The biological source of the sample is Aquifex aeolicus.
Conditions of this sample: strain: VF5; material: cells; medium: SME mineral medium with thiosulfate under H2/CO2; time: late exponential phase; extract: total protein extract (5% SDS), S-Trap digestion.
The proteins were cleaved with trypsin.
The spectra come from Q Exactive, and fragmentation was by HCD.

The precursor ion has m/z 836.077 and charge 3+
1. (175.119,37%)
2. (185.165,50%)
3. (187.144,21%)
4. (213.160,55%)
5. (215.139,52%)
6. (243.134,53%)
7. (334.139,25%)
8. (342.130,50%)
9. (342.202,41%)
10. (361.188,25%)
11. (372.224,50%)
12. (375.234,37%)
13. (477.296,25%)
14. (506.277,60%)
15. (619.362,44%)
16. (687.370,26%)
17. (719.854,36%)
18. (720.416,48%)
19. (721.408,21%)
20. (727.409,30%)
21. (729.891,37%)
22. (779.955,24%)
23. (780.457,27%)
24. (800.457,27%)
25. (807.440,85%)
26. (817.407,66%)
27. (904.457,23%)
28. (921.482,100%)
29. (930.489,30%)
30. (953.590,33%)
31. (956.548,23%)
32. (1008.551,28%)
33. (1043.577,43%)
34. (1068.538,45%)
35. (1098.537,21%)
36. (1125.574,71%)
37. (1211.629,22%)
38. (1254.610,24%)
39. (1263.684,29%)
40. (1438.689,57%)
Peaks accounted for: 175.119 = y1, 185.165 = a2, 187.144 = internal TI-CO, 213.160 = b2, 215.139 = internal TI, 243.134 = internal LE, 334.139 = internal EGF, 342.130 = internal PED, 342.202 = b3, 375.234 = y3, 506.277 = y4, 619.362 = y5, 719.854 = y13++, 720.416 = y6, 727.409 = b7, 807.440 = y7, 904.457 = y8-NH3, 921.482 = y8, 1068.538 = b10, 1125.574 = y10, 1254.610 = y11, 1438.689 = b14
Leading candidate: VLELGTNPEDPSEGFNSTIMSLR
Match confidence: very high
PTMs: none
Explained intensity: 65%
Backbone bonds with an ion: 14 of 22
Protein: Glycogen phosphorylase (glgP, O66932)
Position in protein: 330-352
Taxon: Aquifex aeolicus
Stretches of unproven order: V1-L2, L4-N7, P8-D10, P11-S12, S21-L22